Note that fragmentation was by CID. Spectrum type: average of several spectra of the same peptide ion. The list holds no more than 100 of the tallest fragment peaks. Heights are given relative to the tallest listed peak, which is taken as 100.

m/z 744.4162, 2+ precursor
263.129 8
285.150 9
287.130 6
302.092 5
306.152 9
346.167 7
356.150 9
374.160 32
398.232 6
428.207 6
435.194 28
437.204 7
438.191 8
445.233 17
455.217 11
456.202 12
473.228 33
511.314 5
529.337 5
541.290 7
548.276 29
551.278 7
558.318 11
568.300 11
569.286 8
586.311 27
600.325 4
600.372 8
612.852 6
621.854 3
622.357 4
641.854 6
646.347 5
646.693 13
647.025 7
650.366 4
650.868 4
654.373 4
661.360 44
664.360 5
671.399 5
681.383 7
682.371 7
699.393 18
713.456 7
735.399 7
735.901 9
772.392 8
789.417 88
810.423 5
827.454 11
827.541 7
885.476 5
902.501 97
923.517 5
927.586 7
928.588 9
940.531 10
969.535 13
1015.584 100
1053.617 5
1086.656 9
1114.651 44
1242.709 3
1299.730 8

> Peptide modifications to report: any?
No, none to report.

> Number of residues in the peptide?
Residue count: 13.

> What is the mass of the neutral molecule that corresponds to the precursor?
1486.818 Da, found by subtracting 1.00728 from the m/z and multiplying the difference by 2.

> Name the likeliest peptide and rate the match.
STGQVLLQLLEMR [99%]

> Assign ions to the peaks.
y8: 1015.584
y7: 902.501
y6: 789.417
y5: 661.360
y9: 1114.651
b5: 473.228
b4: 374.160
y4: 548.276
y3: 435.194
b6: 586.311
b7: 699.393
a5: 445.233
b5-NH3: 456.202
b5-H2O: 455.217
a6: 558.318
b6-H2O: 568.300
b8: 827.454
b9: 940.531
y2: 306.152
internal GQV: 285.150
b4-H2O: 356.150
parent-NH3++: 735.901
y11: 1299.730
y6-NH3: 772.392
b6-NH3: 569.286
parent-H2O++: 735.399
a4: 346.167
b7-H2O: 681.383
b7-NH3: 682.371
y10-H2O++: 612.852
internal TGQ: 287.130
y11-NH3++: 641.854
internal GQVL: 398.232
b10: 1053.617
b9-NH3: 923.517
a7: 671.399
y7-NH3: 885.476
b8-NH3: 810.423
y10++ M+1: 622.357
y11++ M+1: 650.868
y11++: 650.366
y10: 1242.709
y10++: 621.854

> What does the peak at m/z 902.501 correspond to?
For m/z 902.501, the assignment is y7: the last 7 residues (LQLLEMR), charge 1+.

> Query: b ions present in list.
b4, b5, b6, b7, b8, b9 and b10.

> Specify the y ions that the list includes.
y2, y3, y4, y5, y6, y7, y8, y9, y10 and y11.

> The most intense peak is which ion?
The peak at m/z 1015.584 is y8: the last 8 residues (LLQLLEMR), charge 1+.